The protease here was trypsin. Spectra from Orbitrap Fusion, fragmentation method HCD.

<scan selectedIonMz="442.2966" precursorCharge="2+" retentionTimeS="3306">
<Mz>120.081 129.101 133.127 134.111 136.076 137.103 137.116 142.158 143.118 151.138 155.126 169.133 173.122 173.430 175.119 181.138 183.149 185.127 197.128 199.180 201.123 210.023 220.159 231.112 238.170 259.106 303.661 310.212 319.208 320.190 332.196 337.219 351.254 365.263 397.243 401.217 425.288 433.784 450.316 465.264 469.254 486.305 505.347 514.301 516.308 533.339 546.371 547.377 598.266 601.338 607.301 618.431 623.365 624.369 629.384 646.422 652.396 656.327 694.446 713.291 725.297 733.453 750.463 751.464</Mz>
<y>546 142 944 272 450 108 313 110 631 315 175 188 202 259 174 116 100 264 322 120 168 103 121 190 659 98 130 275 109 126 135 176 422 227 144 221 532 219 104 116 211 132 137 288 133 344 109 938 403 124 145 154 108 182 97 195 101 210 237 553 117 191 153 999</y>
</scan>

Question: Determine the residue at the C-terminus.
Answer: Lysine, K.

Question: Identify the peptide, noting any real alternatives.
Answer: K[Label:2H(4)]GFPVLSK[Label:2H(4)] 99%

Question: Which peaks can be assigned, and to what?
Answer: 120.081 (immonium F); 133.127 (y(1)-H2O+); 134.111 (y(1)-NH3+); 151.138 (y(1)+); 173.122 (b(2)-NH3+); 220.159 (y(2)-H2O+); 238.170 (y(2)+); 310.212 (int PVL); 319.208 (b(3)-H2O+); 320.190 (b(3)-NH3+); 337.219 (b(3)+); 351.254 (y(3)+); 397.243 (int PVLS); 401.217 (int GFPV); 433.784 (prec-NH3++); 505.347 (a(5)+); 516.308 (b(5)-NH3+); 533.339 (b(5)+); 547.377 (y(5)+); 618.431 (a(6)+); 646.422 (b(6)+); 694.446 (y(6)+); 733.453 (b(7)+); 751.464 (y(7)+)

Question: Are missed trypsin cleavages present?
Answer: There are none.

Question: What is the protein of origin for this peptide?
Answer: Protein arginine N-methyltransferase 5 (PRMT5, O14744), residues 241 to 248.

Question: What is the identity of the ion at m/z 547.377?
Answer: The m/z 547.377 peak is y(5)+, meaning the last 5 residues (PVLSK), charge 1+.

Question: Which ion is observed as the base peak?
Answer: Identity of m/z 751.464: y(7)+ - the last 7 residues (GFPVLSK), charge 1+.